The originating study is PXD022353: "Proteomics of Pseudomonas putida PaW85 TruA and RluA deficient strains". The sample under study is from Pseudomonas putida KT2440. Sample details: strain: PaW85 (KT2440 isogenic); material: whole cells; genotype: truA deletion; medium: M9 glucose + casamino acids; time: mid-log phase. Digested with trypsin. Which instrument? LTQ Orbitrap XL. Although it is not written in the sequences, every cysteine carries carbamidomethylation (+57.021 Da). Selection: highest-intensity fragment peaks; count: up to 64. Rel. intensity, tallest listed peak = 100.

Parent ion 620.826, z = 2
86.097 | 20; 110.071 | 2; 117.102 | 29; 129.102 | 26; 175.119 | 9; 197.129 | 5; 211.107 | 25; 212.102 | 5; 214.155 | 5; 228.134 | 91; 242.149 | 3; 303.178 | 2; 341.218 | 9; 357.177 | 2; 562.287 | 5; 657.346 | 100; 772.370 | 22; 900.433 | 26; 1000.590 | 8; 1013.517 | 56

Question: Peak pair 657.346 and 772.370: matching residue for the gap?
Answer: Gap of 115.024 observed, consistent with residue mass 115.027 for aspartate (D).

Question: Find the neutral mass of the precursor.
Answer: 1239.637 Da; that is (m/z − 1.00728) times 2.

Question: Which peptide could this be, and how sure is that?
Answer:
1. VQLQDPAWQR - 0.99

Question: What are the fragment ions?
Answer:
| m/z | ion |
|---|---|
| 175.119 | y1 |
| 303.178 | y2 |
| 657.346 | y5 |
| 772.370 | y6 |
| 900.433 | y7 |
| 1013.517 | y8 |
| 228.134 | b2 |
| 341.218 | b3 |
| 562.287 | y9-H2O++ |
| 211.107 | b2-NH3 |
| 214.155 | internal-QL-CO |
| 242.149 | internal-QL |
| 357.177 | internal-LQD |
| 86.097 | Imm-L/I |

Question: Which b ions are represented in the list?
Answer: b2 and b3.

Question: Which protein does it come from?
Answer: Putative glucose-6-phosphate 1-epimerase (yeaD, Q88P33), residues 211 to 220.